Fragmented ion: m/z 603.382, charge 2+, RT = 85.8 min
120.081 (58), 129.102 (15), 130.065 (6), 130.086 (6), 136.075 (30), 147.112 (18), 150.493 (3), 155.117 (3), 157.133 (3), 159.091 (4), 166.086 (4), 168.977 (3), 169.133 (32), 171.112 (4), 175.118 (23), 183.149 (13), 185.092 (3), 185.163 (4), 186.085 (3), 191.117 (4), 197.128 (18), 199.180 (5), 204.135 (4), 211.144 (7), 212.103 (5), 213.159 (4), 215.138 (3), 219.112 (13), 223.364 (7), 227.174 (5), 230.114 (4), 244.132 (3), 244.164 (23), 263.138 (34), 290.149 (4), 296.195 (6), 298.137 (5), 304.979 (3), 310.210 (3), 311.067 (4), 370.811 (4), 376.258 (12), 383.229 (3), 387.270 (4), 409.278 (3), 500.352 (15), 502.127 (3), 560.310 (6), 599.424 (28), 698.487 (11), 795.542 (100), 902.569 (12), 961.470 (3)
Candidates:
1. [-17.0265]-QSVLPVVILVR - very strong
Chemical formula: C57H100N14O14
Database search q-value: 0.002
From protein: Leucine-rich repeat and WD repeat-containing protein 1 (LRWD1, Q8BUI3)
Fragment matches: y1 175.118, internal PVV 296.195, b3 298.137, internal VLP 310.210, y3 387.270, internal VLPV 409.278, y4 500.352, y5 599.424, y6 698.487, y7 795.542

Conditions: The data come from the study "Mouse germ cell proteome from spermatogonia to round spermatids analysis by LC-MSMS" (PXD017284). The sample was taken from Mus musculus. Experimental condition: material: male germ cells; fraction: fraction 5. Proteins were proteolysed with trypsin. Fragmentation was carried out by HCD, with Q Exactive HF as the instrument.